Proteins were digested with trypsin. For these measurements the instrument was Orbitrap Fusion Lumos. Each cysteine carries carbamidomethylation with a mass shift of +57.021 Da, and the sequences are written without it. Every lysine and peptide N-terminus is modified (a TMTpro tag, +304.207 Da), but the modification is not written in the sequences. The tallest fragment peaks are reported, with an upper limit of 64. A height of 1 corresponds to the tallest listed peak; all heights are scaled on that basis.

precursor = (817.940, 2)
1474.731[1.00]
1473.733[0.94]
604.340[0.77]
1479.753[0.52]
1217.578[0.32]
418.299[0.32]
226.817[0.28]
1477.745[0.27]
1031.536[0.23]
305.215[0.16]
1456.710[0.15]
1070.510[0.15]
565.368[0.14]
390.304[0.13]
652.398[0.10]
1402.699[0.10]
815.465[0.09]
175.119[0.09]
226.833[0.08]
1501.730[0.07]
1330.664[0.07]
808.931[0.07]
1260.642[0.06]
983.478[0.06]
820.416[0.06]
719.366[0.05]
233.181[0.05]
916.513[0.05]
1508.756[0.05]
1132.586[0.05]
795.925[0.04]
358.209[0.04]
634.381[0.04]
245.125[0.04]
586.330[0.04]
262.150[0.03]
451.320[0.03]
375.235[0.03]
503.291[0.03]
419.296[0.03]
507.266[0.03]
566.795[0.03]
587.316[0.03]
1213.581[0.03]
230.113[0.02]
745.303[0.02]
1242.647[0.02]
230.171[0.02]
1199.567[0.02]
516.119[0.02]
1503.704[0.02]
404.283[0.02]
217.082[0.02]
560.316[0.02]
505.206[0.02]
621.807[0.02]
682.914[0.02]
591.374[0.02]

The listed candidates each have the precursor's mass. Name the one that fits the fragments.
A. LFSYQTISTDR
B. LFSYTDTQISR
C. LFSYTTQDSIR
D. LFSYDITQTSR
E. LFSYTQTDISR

Choice B (LFSYTDTQISR). The number of matched b and y ions is 9 for A, 18 for B, 13 for C, 10 for D and 14 for E.

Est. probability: 0.99
Peaks accounted for: {"y5": 604.340, "y10": 1217.578, "b1": 418.299, "b6": 1031.536, "cleaved tag": 305.215, "y9": 1070.510, "b2": 565.368, "a1": 390.304, "b3": 652.398, "b4": 815.465, "y1": 175.119, "prec-H2O++": 808.931, "b8": 1260.642, "y8": 983.478, "y7": 820.416, "y6": 719.366, "b5": 916.513, "b7": 1132.586, "y3-NH3": 358.209, "b3-H2O": 634.381, "y2-NH3": 245.125, "y5-H2O": 586.330, "y2": 262.150, "y3": 375.235, "y4": 503.291, "y5-NH3": 587.316, "int TQ": 230.113, "y10-H2O": 1199.567, "int TD": 217.082}